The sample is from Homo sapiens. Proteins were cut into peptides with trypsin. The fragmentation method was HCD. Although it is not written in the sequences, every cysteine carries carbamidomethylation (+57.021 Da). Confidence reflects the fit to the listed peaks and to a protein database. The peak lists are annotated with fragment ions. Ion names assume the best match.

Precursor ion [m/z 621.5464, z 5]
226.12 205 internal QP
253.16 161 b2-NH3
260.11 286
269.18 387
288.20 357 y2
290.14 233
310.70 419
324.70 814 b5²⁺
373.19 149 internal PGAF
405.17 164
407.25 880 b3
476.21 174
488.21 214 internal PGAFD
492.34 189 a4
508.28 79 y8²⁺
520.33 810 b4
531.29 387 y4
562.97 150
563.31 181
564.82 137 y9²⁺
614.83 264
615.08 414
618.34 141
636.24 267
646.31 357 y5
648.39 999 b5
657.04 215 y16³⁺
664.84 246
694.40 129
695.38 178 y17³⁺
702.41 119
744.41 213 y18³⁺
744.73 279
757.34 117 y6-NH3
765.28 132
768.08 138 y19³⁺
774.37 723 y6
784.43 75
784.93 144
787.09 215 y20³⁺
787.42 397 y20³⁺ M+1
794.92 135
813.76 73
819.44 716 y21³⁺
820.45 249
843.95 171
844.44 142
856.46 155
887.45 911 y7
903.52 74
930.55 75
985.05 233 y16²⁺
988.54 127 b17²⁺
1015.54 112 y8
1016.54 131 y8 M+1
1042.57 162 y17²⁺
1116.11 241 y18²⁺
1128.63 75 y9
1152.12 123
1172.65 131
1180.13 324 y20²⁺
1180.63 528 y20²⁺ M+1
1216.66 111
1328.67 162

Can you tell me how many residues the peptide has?
26 residues in total.

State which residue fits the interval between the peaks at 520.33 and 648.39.
Peak-to-peak difference 128.06; matches glutamine (Q), residue mass 128.06.

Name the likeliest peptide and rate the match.
#1 IRHIQPGAFDTLDRLLELKLQDNELR (0.99)